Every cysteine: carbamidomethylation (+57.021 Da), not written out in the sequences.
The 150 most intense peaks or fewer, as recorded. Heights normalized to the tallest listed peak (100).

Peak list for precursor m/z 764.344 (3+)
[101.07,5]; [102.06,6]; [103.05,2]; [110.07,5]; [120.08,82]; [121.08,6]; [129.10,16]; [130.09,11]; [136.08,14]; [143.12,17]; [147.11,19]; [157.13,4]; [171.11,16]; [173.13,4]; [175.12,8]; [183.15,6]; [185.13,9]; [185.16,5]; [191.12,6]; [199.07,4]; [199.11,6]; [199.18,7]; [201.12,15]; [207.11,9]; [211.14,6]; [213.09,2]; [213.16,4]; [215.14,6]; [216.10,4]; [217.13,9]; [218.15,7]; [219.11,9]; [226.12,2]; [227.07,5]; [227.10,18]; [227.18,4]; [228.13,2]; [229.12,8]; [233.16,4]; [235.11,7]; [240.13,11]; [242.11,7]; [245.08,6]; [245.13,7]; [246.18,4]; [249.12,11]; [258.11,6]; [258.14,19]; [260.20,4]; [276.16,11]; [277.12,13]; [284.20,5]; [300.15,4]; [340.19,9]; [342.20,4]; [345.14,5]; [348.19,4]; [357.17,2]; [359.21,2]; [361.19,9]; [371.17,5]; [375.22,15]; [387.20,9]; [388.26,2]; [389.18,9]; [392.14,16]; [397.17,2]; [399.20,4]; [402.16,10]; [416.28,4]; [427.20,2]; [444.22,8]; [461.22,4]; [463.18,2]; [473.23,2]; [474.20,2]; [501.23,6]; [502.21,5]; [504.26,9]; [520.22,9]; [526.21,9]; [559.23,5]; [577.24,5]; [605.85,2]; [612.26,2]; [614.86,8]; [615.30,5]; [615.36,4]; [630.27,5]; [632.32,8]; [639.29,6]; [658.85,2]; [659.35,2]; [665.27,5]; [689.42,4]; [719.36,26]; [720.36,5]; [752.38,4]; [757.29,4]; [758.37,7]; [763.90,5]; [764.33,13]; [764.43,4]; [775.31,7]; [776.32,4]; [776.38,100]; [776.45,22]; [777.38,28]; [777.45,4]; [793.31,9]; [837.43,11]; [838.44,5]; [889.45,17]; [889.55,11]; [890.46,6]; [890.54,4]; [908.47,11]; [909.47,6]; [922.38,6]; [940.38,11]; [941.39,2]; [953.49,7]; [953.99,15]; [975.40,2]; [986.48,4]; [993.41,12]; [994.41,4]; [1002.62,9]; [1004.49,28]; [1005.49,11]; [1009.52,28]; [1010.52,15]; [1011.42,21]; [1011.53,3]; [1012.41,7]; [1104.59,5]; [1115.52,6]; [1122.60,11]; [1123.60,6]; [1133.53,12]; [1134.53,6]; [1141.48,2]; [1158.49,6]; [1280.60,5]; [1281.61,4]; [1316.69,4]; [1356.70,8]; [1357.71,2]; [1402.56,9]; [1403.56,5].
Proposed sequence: SGPFMGSEFAFEDLGSQEVEK
Probability correct: 99%
Next best: -
PTMs: none; Molecular formula: C101H147N23O36S; Calculated monoisotopic mass: 2290.0100 Da; Intensity explained: 59%; Bonds covered: 17 of 20; Precursor neutral mass: 2290.010 Da; Order taken from the database: S1-P3, S7-E8
Peaks accounted for:
| m/z | ion |
|---|---|
| 147.11 | y1+ +K |
| 276.16 | y2+ +E |
| 375.22 | y3+ +V |
| 504.26 | y4+ +E |
| 632.32 | y5+ +Q |
| 719.36 | y6+ +S |
| 776.38 | y7+ +G |
| 1004.49 | y9+ +DL |
| 1133.53 | y10+ +E |
| 1280.60 | y11+ +F |
| 242.11 | b3+ +SGP |
| 389.18 | b4+ +F |
| 520.22 | b5+ +M |
| 577.24 | b6+ +G |
| 793.31 | b8+ +SE |
| 940.38 | b9+ +F |
| 1011.42 | b10+ +A |
| 1158.49 | b11+ +F |
| 1402.56 | b13+ +ED |
| 129.10 | y1-H2O+ |
| 130.09 | y1-NH3+ |
| 258.14 | y2-H2O+ |
| 615.30 | y5-NH3+ |
| 758.37 | y7-H2O+ |
| 986.48 | y9-H2O+ |
| 1115.52 | y10-H2O+ |
| 371.17 | b4-H2O+ |
| 502.21 | b5-H2O+ |
| 559.23 | b6-H2O+ |
| 775.31 | b8-H2O+ |
| 922.38 | b9-H2O+ |
| 993.41 | b10-H2O+ |
| 361.19 | a4+ |
| 143.12 | internal LG-CO |
| 171.11 | internal LG |
| 191.12 | internal FA-CO |
| 201.12 | internal DL-CO |
| 216.10 | internal SQ |
| 217.13 | internal PF-CO |
| 219.11 | internal FA |
| 227.07 | internal ED-H2O |
| 229.12 | internal DL |
| 245.08 | internal ED |
| 245.13 | internal PF |
| 249.12 | internal EF-CO |
| 258.11 | internal QE |
| 277.12 | internal EF |
| 345.14 | internal SQE |
| 357.17 | internal QEV |
| 392.14 | internal FED |
| 402.16 | internal GSQE |
| 463.18 | internal AFED |
| 101.07 | imm(Q) |
| 102.06 | imm(E) |
| 120.08 | imm(F) |
| 121.08 | imm(F) 13C |
| 720.36 | y6+ 13C |
| 776.32 | b8-H2O+ 13C |
| 777.38 | y7+ 13C |
| 941.39 | b9+ 13C |
| 994.41 | b10-H2O+ 13C |
| 1005.49 | y9+ 13C |
| 1134.53 | y10+ 13C |
| 1281.61 | y11+ 13C |
| 1403.56 | b13+ 13C |

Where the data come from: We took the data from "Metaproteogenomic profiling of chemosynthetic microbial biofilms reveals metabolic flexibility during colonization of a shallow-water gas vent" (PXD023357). Sample details: organism: microbial mat metagenome (Epsilon- and Gammaproteobacteria); material: filamentous microbial biofilm; setting: shallow-water marine gas vent, about 3 m depth; extract: total protein, Laemmli buffer and urea, in-gel trypsin digest; method: label-free nanoLC-MS/MS, C18, Q Exactive HF, data-dependent acquisition. Cleavage enzyme: trypsin.